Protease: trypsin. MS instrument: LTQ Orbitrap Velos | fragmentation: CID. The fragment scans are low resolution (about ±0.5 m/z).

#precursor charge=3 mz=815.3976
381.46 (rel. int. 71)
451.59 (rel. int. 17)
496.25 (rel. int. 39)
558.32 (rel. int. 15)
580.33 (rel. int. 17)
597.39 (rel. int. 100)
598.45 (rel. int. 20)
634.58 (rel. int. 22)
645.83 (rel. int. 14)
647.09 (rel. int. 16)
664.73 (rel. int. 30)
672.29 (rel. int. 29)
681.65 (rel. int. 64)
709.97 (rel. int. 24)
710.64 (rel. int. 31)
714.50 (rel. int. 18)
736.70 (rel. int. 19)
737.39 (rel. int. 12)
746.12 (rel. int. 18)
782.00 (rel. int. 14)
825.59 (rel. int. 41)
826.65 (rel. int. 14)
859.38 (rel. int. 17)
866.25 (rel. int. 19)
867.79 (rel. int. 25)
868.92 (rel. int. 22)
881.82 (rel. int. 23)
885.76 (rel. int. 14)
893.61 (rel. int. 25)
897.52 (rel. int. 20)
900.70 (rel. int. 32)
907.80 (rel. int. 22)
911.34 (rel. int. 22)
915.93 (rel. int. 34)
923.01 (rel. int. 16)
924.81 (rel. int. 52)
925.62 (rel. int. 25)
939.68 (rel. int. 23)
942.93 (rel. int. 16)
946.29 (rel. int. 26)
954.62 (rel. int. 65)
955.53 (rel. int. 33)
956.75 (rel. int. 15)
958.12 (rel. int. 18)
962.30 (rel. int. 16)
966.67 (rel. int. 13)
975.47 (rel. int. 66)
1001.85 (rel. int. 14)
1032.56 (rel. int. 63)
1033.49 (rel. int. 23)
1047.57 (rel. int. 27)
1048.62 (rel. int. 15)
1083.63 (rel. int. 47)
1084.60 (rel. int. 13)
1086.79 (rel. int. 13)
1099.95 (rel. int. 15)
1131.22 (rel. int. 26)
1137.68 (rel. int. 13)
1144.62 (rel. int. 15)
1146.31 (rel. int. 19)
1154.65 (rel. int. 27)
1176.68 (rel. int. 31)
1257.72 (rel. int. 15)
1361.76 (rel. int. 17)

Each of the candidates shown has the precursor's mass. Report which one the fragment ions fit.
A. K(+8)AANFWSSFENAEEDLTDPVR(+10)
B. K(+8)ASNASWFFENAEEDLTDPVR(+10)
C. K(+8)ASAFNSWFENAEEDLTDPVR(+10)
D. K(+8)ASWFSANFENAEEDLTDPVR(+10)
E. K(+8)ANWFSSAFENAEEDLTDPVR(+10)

C
Matched b and y ions by option: 19 for A, 20 for B, 22 for C, 19 for D and 19 for E.

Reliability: 99%
Ions assigned: y5 at 597.39, y3 at 381.46, y8 at 954.62, b12++ at 681.65, b18++ at 1032.56, b16++ at 924.81, y9 at 1083.63, y7 at 825.59, y4 at 496.25, y8 M+1 at 955.53, b8 or y15-H2O++ at 900.70, y6 at 710.64, b10 at 1176.68, y10 or y20++ at 1154.65, b9 at 1047.57, y5 M+1 at 598.45, y14++ at 866.25, b7 at 714.50, b13++ at 746.12, b12 at 1361.76, b9 M+1 at 1048.62, y7 M+1 at 826.65, b11++ at 645.83, y10-NH3 at 1137.68, y9 M+1 at 1084.60